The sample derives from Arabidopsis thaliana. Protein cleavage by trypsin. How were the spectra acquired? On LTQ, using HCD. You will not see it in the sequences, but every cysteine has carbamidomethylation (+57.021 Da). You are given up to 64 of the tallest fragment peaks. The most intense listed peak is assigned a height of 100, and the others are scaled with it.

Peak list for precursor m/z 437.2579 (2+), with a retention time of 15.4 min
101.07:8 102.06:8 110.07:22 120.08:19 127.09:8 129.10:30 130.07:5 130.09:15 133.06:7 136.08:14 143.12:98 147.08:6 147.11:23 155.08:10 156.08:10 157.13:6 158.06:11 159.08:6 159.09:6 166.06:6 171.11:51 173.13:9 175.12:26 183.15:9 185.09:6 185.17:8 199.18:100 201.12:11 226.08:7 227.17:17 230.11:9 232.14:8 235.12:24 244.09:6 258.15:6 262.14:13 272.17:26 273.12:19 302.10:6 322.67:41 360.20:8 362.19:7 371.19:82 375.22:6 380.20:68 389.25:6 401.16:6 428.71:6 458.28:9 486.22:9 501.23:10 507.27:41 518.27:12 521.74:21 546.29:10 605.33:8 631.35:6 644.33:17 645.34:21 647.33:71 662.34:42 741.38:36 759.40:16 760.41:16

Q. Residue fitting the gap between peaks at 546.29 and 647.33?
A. Observed difference: 101.04. Matching residue: threonine (T). Residue mass: 101.05.

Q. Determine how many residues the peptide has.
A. Number of residues: 8.

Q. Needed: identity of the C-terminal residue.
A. Lysine (K).

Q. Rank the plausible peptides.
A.
1. LITGNLDK: almost certain, 99%

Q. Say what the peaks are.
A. 147.11 = y(1), 262.14 = y(2), 375.22 = y(3), 546.29 = y(5), 647.33 = y(6), 760.41 = y(7), 227.17 = b(2), 129.10 = y(1)-H2O, 130.09 = y(1)-NH3, 199.18 = a(2), 273.12 = internal TGN

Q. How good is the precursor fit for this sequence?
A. The error is +5.2 ppm, given a calculated m/z of 437.2556.

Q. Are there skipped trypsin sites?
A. No.